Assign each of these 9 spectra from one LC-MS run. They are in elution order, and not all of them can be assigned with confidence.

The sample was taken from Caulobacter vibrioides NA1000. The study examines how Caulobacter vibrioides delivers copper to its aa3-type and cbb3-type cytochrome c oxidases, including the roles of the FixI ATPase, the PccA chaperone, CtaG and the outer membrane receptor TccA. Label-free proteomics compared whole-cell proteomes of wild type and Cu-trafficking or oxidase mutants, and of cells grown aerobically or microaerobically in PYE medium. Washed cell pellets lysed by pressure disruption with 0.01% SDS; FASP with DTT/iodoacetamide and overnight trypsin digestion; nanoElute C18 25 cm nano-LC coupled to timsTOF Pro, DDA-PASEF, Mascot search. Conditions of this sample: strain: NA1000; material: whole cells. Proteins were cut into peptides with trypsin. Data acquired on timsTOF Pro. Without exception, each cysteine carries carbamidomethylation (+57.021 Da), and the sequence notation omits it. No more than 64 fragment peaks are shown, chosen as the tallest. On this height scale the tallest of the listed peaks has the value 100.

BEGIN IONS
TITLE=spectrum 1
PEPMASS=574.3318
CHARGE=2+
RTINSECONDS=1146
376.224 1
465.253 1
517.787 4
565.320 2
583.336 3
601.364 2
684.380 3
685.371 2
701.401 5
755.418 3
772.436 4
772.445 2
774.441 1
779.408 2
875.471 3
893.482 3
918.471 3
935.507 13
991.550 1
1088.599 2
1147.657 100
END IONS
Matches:
1. LVYATTARPR (0.90)
Elemental formula: C51H86N16O14 | Precursor mass error: -1.6 ppm | Matched intensity: 87% | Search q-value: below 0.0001 | Protein: LasT-family rRNA methylase (CCNA_02605, A0A0H3CB27)
Matched peaks:
  376.224 b3
  517.787 y9^2
  565.320 precursor-H2O^2
  583.336 y5-NH3
  684.380 y6-NH3
  701.401 y6
  755.418 y7-NH3
  772.445 y7
  918.471 y8-NH3
  935.507 y8
  1147.657 precursor

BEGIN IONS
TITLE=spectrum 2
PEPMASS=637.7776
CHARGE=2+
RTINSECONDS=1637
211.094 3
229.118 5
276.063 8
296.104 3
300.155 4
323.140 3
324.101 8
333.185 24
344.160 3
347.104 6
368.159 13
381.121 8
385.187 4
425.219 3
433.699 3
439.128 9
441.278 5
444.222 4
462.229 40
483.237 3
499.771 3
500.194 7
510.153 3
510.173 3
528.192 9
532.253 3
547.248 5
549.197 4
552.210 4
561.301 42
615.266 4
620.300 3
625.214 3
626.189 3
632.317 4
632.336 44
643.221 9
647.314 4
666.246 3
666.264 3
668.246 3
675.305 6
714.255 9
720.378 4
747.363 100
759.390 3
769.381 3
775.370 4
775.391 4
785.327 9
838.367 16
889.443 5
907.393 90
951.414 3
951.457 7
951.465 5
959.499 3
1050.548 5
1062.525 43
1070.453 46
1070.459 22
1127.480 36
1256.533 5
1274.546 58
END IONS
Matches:
1. FGYCDAVEASR (0.99)
Elemental formula: C54H79N15O19S | Precursor mass error: +0.7 ppm | Matched intensity: 70% | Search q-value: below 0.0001 | Protein: Alkaline phosphatase (CCNA_01636, A0A0H3C7W8)
Matched peaks:
  229.118 VE internal
  276.063 CD internal
  296.104 YC-CO internal
  300.155 AVE internal
  324.101 YC internal
  333.185 y3
  347.104 CDA internal
  368.159 b3
  381.121 GYC internal
  439.128 YCD internal
  444.222 y4-H2O
  462.229 y4
  500.194 a4
  510.173 b4-H2O
  528.192 b4
  561.301 y5
  625.214 b5-H2O
  632.336 y6
  643.221 b5
  714.255 b6
  747.363 y7
  907.393 y8
  1070.459 y9
  1127.480 y10
  1274.546 precursor

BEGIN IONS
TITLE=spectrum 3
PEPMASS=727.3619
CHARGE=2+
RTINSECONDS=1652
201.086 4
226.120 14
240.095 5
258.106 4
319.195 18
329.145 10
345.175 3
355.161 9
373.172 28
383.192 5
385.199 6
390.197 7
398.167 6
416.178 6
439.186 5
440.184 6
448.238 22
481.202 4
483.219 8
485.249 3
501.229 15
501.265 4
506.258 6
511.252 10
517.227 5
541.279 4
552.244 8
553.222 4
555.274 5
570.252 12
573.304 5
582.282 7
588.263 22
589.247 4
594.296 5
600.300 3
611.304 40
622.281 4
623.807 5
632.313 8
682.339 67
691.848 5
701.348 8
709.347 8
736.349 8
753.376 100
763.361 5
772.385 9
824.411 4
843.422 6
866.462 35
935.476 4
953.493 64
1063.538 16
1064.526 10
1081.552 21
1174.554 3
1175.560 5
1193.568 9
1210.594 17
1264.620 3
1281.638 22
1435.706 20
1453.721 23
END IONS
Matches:
1. ATAEQSLAAYETAK (0.99)
Elemental formula: C62H100N16O24 | Precursor mass error: -0.3 ppm | Matched intensity: 80% | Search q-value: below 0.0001 | Protein: Periplasmic multidrug efflux lipoprotein (CCNA_01261, A0A0H3C6X3)
Matched peaks:
  201.086 AE internal
  226.120 b3-H2O
  240.095 EQ-H2O internal
  258.106 EQ internal
  319.195 y3
  329.145 AEQ internal
  345.175 a4
  355.161 b4-H2O
  373.172 b4
  416.178 AEQS internal
  448.238 y4
  483.219 b5-H2O
  501.229 b5
  541.279 y10^2
  570.252 b6-H2O
  588.263 b6
  611.304 y5
  632.313 y12-H2O^2
  682.339 y6
  691.848 y13^2
  701.348 b7
  736.349 y7-NH3
  753.376 y7
  772.385 b8
  843.422 b9
  866.462 y8
  935.476 y9-H2O
  953.493 y9
  1063.538 y10-H2O
  1064.526 y10-NH3
  1081.552 y10
  1193.568 y11-NH3
  1210.594 y11
  1281.638 y12
  1453.721 precursor

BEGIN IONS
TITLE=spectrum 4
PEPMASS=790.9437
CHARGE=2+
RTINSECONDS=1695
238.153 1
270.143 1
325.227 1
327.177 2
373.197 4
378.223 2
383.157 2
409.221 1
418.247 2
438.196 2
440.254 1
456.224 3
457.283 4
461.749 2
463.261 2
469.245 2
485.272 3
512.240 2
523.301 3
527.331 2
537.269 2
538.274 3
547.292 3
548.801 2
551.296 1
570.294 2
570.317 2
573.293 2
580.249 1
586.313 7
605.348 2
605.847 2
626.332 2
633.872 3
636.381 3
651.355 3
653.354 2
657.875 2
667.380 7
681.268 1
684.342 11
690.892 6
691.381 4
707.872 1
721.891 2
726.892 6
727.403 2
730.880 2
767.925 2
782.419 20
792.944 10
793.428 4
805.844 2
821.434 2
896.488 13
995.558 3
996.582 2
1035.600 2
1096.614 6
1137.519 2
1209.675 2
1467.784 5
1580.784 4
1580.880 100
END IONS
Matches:
1. LSNGLTVIVHEDRK (0.99)
Elemental formula: C68H117N21O22 | Precursor mass error: +2.9 ppm | Matched intensity: 64% | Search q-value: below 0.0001 | Protein: M16 family peptidase (CCNA_02661, A0A0H3CB39)
Matched peaks:
  418.247 y3
  485.272 b5
  547.292 y4
  548.801 y9^2
  586.313 b6
  605.348 y10^2
  605.847 y10^2 isotope
  633.872 y11^2
  667.380 b7-H2O
  684.342 y5
  690.892 y12^2
  782.419 precursor-NH3^2
  896.488 y7
  995.558 y8
  1096.614 y9
  1209.675 y10
  1467.784 y13
  1580.880 precursor

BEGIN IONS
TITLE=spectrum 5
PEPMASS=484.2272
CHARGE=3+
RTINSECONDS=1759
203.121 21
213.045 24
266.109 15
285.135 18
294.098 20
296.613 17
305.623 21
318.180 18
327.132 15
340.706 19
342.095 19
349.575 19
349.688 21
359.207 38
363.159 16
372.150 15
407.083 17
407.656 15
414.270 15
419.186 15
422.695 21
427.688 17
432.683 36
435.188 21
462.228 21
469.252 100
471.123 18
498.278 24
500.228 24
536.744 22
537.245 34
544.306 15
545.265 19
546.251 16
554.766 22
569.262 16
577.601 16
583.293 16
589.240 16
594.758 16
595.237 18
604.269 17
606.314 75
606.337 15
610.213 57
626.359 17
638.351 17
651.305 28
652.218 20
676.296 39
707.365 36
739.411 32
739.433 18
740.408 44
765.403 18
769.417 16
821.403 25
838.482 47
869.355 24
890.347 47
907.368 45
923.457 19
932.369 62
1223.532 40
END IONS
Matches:
1. GGLDGETNTHFFR (0.99)
Elemental formula: C63H91N19O21 | Precursor mass error: -2.7 ppm | Matched intensity: 19% | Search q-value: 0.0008 | Protein: Type IV secretory pathway, VirB10 channel protein (CCNA_02504, A0A0H3C993)
Matched peaks:
  469.252 y3
  546.251 y9-NH3^2
  554.766 y9^2
  606.314 y4
  707.365 y5
  821.403 y6
  1223.532 y10

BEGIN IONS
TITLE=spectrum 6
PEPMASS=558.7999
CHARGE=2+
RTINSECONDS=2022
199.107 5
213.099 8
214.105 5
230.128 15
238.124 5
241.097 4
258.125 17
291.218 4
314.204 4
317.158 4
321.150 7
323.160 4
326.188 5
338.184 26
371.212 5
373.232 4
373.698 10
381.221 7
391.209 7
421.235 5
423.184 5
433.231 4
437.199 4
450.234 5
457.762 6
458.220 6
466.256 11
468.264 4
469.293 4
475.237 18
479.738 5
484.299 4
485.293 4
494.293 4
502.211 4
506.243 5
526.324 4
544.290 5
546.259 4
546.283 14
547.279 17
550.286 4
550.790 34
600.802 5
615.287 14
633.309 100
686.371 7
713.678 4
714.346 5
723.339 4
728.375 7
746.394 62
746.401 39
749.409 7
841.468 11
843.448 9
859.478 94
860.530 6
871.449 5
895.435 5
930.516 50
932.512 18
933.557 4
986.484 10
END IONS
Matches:
1. WALLSAHYR (0.99)
Elemental formula: C53H77N15O12 | Precursor mass error: -2.1 ppm | Matched intensity: 58% | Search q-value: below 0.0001 | Protein: Cysteine--tRNA ligase (cysS, B8GZS3)
Matched peaks:
  230.128 a2
  258.125 b2
  317.158 y5^2
  321.150 y2-NH3
  338.184 y2
  371.212 b3
  373.698 y6^2
  421.235 y7-H2O^2
  458.220 y3-NH3
  475.237 y3
  484.299 b4
  546.283 y4
  550.286 precursor-NH3^2
  633.309 y5
  728.375 y6-H2O
  746.394 y6
  841.468 y7-H2O
  859.478 y7
  930.516 y8

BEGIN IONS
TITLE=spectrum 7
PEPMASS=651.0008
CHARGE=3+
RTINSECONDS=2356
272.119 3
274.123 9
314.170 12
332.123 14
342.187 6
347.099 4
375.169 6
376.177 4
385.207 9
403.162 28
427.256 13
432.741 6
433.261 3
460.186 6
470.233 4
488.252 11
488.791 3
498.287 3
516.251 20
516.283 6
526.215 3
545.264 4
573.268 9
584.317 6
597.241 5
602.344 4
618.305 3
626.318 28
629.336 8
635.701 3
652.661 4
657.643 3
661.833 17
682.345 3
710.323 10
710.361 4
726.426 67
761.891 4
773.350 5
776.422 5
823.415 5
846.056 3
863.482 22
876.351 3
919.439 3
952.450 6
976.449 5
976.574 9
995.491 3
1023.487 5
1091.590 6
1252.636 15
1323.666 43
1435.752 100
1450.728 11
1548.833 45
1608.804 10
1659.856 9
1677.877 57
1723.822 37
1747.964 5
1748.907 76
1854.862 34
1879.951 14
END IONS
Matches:
1. AMAEIIACDIHPLNNLR (0.99)
Elemental formula: C83H139N25O25S2 | Precursor mass error: -0.5 ppm | Matched intensity: 65% | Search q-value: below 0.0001 | Protein: Maleylpyruvate isomerase (CCNA_03683, A0A0H3CFM6)
Matched peaks:
  274.123 b3
  314.170 AEI internal
  347.099 ACD internal
  375.169 a4
  403.162 b4
  427.256 AEII internal
  460.186 IACD internal
  488.252 a5
  488.791 y8^2
  516.251 b5
  516.283 y4
  626.318 y10^2
  629.336 b6
  661.833 y11^2
  726.426 y6
  863.482 y7
  976.574 y8
  1091.590 y9
  1435.752 y12
  1548.833 y13
  1659.856 y14-H2O
  1677.877 y14
  1748.907 y15
  1879.951 y16

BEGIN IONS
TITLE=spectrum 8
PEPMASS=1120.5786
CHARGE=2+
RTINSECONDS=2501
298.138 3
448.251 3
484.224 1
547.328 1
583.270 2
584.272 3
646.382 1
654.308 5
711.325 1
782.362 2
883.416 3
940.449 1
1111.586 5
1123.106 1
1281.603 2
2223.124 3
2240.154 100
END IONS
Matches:
1. APEADVAGATGANGVAELVVTATR (0.90)
Elemental formula: C94H158N28O35 | Precursor mass error: -0.8 ppm | Matched intensity: 93% | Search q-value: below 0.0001 | Protein: Vitamin B12 receptor (CCNA_01826, A0A0H3C7I0)
Matched peaks:
  298.138 b3
  448.251 y4
  547.328 y5
  583.270 b6
  646.382 y6
  654.308 b7
  711.325 b8
  782.362 b9
  883.416 b10
  940.449 b11
  1111.586 precursor-H2O^2
  1281.603 b15
  2240.154 precursor

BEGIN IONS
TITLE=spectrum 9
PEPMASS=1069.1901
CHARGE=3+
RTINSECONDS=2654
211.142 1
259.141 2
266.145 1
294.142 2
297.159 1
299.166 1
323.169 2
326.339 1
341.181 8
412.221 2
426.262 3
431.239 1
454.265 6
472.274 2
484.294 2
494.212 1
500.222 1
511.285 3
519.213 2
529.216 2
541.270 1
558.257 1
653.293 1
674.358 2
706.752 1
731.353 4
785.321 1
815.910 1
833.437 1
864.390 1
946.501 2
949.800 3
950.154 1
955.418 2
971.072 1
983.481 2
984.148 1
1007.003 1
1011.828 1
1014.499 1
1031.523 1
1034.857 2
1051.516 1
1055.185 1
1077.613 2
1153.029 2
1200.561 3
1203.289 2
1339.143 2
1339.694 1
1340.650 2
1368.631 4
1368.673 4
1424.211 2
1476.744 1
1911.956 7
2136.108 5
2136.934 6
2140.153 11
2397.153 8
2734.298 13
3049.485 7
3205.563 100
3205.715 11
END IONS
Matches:
1. GVTTIGSDGLYMVGSHVAHDCTVGDFVVLAK (0.60)
Matched peaks:
  341.181 b4-H2O
  454.265 b5-H2O
  472.274 b5
  511.285 b6-H2O
  731.353 b8
  815.910 y15^2
  983.481 y28^3
  1339.143 y25^2
  1424.211 y27^2
  1911.956 y18
  2734.298 y26
  3049.485 y29
  3205.563 precursor